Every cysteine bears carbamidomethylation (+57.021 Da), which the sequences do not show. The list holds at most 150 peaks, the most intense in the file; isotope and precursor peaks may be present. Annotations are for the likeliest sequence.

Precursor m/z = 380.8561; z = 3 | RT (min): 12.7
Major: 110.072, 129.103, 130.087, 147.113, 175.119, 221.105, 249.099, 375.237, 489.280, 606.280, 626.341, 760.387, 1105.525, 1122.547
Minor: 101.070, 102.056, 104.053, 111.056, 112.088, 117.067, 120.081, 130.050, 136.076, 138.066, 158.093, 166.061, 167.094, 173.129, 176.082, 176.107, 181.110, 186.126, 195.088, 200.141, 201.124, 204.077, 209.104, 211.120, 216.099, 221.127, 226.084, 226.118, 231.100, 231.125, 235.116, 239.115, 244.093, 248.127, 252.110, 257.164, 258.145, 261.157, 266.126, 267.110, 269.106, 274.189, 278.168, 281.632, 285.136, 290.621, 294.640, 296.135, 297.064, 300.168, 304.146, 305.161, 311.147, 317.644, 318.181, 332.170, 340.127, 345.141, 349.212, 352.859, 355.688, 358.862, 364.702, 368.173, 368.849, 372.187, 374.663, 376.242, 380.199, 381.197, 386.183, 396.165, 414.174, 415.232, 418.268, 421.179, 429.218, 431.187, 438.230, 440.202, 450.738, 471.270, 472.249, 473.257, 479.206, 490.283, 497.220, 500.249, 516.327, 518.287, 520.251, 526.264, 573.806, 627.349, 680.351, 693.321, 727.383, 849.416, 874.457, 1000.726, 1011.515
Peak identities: 175.12 y1 +R, 274.19 y2 +V, 375.24 y3 +T, 489.28 y4 +N, 626.34 y5 +H, 727.38 y6 +T, 874.46 y7 +F, 1011.52 y8 +H, 267.11 b2 +EH, 158.09 y1-NH3, 257.16 y2-NH3, 471.27 y4-H2O, 472.25 y4-NH3, 305.16 y5-NH3++, 429.22 y7-NH3++, 249.10 b2-H2O, 396.17 b3-H2O, 497.22 b4-H2O, 317.64 b5-H2O++, 374.66 b6-H2O++, 102.06 a1, 239.12 a2, 386.18 a3, 173.13 TV-CO internal, 201.12 TV internal, 216.10 NT internal, 252.11 HN internal, 285.14 HF internal, 110.07 immonium H, 112.09 immonium R-NH3, 120.08 immonium F, 376.24 y3 isotope, 490.28 y4 isotope, 627.35 y5 isotope
What it could be: {"EHFTHNTVR": "99%"}
Molecular formula: C49H73N17O15
Mass error: -0.6 ppm
Bonds covered: 8 of 8
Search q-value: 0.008
Protein: Protein phosphatase 3 catalytic subunit alpha (Ppp3ca, P63328)
Location: 246-254
Neutral mass: 1139.546 Da
Peptide ends: one end was not made by the enzyme

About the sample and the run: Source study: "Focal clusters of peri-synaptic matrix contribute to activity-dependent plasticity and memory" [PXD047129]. Biological source: Mus musculus. Protein digestion was performed with trypsin. Instrument of acquisition: Q Exactive HF.